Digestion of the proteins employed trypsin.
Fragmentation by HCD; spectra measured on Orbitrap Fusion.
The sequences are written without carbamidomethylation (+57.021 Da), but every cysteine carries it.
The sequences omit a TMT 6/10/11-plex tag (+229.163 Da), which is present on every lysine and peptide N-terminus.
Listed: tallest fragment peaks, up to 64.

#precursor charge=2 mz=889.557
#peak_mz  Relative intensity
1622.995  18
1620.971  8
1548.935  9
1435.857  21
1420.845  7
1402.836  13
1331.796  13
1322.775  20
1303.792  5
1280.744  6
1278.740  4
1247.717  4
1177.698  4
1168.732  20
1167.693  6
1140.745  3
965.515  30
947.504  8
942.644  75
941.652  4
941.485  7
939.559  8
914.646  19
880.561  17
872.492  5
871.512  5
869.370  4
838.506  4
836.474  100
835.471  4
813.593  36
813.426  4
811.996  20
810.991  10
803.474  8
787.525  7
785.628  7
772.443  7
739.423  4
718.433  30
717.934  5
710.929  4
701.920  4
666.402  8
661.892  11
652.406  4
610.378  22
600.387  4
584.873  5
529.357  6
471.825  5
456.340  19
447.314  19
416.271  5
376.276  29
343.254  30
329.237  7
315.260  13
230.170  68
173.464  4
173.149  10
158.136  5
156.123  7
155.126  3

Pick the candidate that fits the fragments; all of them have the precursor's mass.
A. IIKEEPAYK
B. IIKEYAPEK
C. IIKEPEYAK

Best fit: C
Tally of matched b and y ions: 17 for A, 14 for B and 21 for C.

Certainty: firm, 99%
Annotated peaks:
230.170  intact tag
315.260  a1
343.254  b1
376.276  y1
447.314  y2
456.340  b2
471.825  b4^2
584.873  b6^2
610.378  y3
661.892  y7^2
666.402  b7^2
701.920  b8^2
718.433  y8^2
739.423  y4
813.593  b3
836.474  y5
880.561  precursor-H2O^2
914.646  a4
942.644  b4
947.504  y6-H2O
965.515  y6
1140.745  a6
1168.732  b6
1322.775  y7
1331.796  b7
1402.836  b8
1435.857  y8